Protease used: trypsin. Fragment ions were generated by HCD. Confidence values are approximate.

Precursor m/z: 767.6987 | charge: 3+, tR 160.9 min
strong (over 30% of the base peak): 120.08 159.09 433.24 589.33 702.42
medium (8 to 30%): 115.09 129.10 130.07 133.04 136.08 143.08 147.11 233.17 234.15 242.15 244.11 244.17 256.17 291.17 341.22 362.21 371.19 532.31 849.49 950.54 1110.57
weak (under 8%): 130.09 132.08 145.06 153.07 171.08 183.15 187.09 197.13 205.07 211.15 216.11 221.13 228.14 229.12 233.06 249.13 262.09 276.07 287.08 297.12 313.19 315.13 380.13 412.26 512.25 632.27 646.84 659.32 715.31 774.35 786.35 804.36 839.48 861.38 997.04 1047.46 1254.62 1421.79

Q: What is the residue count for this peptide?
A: It contains 23 residues.

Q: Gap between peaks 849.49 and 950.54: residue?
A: gap=101.05; residue=threonine (T); residue mass=101.05

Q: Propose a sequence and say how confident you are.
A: AALDC(+57.02)TTAGWGSC(+57.02)TFIGVAAGSK
P(correct): 99%
Could also be: nothing close

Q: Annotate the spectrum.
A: 589.33 [y7]; 702.42 [y8]; 120.08 [imm(F)]; 159.09 [imm(W)]; 433.24 [y5]; 849.49 [y9]; 362.21 [y4]; 291.17 [y3]; 341.22 [internal IGVA]; 950.54 [y10]; 143.08 [b2]; 133.04 [imm(C(cam))]; 129.10 [y1-H2O]; 532.31 [y6]; 115.09 [a2]; 242.15 [internal VAA]; 244.11 [internal GW]; 371.19 [b4]; 147.11 [y1]; 256.17 [b3]; 234.15 [y2]; 1110.57 [y11]; 229.12 [internal LD]; 221.13 [internal TF-CO]; 228.14 [internal GVA]; 1254.62 [y13]; 861.38 [b9]; 1047.46 [b10]; 216.11 [internal GW-CO]; 249.13 [internal TF]; 804.36 [b8]; 262.09 [internal C(+57.02)T]; 145.06 [internal GS]; 130.09 [y1-NH3]; 786.35 [b8-H2O]; 715.31 [b7-H2O]; 276.07 [internal DC(+57.02)]; 632.27 [b6]

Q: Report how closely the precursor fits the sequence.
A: The m/z should be 767.6928 in theory, so the error is +7.7 ppm.

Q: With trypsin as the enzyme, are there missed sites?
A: None were missed.